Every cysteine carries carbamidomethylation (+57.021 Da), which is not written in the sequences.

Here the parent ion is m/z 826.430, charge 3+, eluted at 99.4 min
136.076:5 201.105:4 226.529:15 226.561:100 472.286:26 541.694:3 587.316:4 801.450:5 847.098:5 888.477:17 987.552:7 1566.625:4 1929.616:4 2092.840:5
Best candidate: YDNDEIVKLLDTAVSTLDPTVR, tentative, 60%; or something else, tentative, 40%
Fragment ions: 472.286 -> y_4, 587.316 -> y_5, 801.450 -> y_7, 888.477 -> y_8, 987.552 -> y_9, 136.076 -> Imm-Y

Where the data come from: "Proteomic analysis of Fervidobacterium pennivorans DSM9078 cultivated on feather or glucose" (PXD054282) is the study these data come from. Organism of origin: Fervidobacterium pennivorans DSM 9078. Conditions of this sample: strain: DSM 9078; genome: CP003260. Enzyme: trypsin. Which instrument? Orbitrap Exploris 480.